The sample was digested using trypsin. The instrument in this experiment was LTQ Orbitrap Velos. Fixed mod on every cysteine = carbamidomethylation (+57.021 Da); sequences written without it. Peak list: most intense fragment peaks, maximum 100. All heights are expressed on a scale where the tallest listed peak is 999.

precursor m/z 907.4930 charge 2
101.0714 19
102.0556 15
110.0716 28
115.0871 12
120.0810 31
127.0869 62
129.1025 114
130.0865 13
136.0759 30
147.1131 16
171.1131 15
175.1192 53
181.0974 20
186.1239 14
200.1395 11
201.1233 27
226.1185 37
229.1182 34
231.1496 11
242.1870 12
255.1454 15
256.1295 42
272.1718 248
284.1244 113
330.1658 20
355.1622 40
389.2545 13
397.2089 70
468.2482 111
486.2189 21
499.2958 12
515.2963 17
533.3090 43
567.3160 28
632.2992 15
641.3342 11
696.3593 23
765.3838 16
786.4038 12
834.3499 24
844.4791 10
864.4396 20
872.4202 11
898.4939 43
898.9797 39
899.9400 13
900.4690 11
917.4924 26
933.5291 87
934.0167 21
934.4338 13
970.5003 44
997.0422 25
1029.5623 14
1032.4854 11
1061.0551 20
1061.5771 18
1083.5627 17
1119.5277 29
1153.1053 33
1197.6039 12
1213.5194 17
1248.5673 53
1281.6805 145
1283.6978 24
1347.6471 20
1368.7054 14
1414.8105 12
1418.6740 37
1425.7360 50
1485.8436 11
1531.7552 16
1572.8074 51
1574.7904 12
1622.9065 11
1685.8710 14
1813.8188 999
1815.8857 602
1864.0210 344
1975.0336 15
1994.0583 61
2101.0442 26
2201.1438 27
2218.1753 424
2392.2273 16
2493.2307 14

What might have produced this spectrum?
KLFGSPTIVNEENIPR
Assignment confidence: 99%

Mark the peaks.
102.06: imm(E), 120.08: imm(F), 175.12: y1, 242.19: b2, 255.15: y2-NH3, 272.17: y2, 389.25: b3, 499.30: y4, 515.30: b5-H2O, 533.31: b5, 641.33: y11 2+, 844.48: b8, 898.49: parent-H2O 2+, 898.98: parent-NH3 2+, 970.50: y8, 1083.56: y9, 1281.68: y11, 1368.71: y12, 1425.74: y13, 1572.81: y14, 1685.87: y15